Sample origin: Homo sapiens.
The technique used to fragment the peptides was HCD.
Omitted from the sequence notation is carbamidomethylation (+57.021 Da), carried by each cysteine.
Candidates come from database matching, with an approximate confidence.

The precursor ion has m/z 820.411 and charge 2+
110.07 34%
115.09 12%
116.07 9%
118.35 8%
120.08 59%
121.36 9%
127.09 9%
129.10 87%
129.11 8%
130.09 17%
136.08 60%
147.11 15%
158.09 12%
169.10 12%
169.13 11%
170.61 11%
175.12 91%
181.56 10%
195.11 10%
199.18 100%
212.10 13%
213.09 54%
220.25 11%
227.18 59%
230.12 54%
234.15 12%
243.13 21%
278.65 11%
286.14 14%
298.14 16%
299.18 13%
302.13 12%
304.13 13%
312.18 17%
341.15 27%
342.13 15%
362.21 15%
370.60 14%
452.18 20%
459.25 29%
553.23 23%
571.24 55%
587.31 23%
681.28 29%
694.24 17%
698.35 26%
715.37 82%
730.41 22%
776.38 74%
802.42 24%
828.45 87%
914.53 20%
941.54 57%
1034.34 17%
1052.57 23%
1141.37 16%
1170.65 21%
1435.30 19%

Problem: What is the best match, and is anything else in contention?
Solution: {"(pyro)-QETQTQLLQQFHR": "90%"}

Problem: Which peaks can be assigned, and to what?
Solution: imm. H at 110.07; imm. F at 120.08; y1-17 at 158.09; y1 at 175.12; int. LL-28 at 199.18; int. TQ-18 at 212.10; a2 at 213.09; int. LL at 227.18; int. TQ at 230.12; y2 at 312.18; b3 at 342.13; b4-18 at 452.18; y3 at 459.25; b5-18 at 553.23; b5 at 571.24; y4 at 587.31; b6-18 at 681.28; y5-17 at 698.35; y5 at 715.37; y6 at 828.45; y7 at 941.54; y8-17 at 1052.57; y9 at 1170.65